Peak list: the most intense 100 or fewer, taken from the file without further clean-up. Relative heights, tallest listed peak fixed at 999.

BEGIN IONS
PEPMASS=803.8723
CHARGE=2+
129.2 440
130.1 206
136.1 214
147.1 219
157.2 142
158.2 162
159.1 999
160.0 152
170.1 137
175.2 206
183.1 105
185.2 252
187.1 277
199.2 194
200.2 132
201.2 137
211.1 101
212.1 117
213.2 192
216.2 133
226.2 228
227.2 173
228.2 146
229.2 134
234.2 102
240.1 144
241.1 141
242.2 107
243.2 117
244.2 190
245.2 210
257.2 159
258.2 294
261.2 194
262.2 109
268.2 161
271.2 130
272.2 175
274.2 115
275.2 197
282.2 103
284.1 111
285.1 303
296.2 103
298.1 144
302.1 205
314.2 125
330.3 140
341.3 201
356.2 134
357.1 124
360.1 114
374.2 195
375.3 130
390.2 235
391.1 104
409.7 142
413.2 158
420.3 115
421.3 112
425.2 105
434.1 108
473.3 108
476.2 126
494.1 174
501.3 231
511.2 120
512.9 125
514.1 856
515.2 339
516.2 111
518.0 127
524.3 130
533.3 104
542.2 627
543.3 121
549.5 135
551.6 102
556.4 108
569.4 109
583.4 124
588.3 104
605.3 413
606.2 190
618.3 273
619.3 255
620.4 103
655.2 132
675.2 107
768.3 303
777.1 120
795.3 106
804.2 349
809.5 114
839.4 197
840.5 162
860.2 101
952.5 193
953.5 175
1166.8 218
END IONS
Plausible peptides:
- (-17.03)-QEDWILAYSQDQK (prob. 99%)
Modified residues: cyclisation to pyroglutamate on the N-terminus | Chemical formula: C72H103N17O25 | Precursor error: -0.7 ppm | Matched intensity: 37% | Bonds covered: 10 of 12 | Order taken from the database: Q1-E2, S9-Q10
Peak labels: y1-H2O at 129.2, imm Y at 136.1, y1 at 147.1, imm W at 159.1, b2 at 241.1, y2-H2O at 257.2, y2-NH3 at 258.2, y2 at 275.2, b3 at 356.2, y3 at 390.2, y7²⁺ at 420.3, y4-NH3 at 501.3, a4 at 514.1, b4-H2O or y9-H2O²⁺ at 524.3, y9²⁺ at 533.3, b4 at 542.2, b4 M+1 at 543.3, y5-NH3 at 588.3, y5 at 605.3, y5 M+1 at 606.2, b5 at 655.2, y6 at 768.3, y7 or b7 at 839.4, y8 at 952.5

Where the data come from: Sample: Mus musculus. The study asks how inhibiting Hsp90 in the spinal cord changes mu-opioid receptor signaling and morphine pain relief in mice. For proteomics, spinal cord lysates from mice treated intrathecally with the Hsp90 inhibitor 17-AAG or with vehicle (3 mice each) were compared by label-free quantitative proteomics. Conditions of this sample: material: spinal cord lysate; extract: SDS-PAGE gel slice, in-gel trypsin digest. Instrument: Orbitrap Fusion Lumos. Fragment tolerance: 0.5 m/z.